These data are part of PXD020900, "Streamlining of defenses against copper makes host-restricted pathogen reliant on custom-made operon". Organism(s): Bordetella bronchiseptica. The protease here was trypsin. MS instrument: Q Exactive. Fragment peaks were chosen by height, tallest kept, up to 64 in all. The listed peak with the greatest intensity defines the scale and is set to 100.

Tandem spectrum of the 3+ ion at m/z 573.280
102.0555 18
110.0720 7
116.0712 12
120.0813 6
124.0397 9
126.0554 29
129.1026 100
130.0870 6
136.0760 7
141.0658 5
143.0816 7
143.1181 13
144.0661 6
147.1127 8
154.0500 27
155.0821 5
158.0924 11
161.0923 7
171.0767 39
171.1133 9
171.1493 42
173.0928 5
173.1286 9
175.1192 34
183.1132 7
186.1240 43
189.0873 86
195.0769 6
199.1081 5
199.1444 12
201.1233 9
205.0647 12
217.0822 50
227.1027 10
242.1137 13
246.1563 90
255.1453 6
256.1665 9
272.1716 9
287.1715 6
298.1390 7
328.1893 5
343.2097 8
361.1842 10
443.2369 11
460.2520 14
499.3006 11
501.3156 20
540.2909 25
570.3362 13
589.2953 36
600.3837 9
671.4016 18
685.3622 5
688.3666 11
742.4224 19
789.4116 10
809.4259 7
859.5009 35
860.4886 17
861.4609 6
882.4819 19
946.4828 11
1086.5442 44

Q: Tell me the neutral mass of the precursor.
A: Mass (neutral) 1716.818 Da, computed as (m/z − 1.00728) × 3.

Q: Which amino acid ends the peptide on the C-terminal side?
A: R (arginine).

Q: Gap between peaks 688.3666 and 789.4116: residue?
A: Here the gap is 101.0450, a match for threonine (T) with its residue mass of 101.0477.

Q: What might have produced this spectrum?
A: SEETGKPEATVEVDAR
Reliability: very high

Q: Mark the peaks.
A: 246.1563 (y2) | 189.0873 (a2) | 217.0822 (b2) | 1086.5442 (y10) | 589.2953 (y5) | 175.1192 (y1) | 102.0555 (imm(E)) | 460.2520 (y4) | 158.0924 (y1-NH3) | 688.3666 (y6) | 361.1842 (y3) | 789.4116 (y7) | 298.1390 (PEA internal) | 287.1715 (TGK internal) | 328.1893 (VEV internal)
Apparently also in the isolation window: VVGM(ox)ATAGVAPR, charge 2, m/z 572.81; its peaks: 199.1444 (b2) | 256.1665 (b3) | 272.1716 (y2) | 343.2097 (y3) | 499.3006 (y5) | 570.3362 (y6) | 742.4224 (y8) | 946.4828 (y10)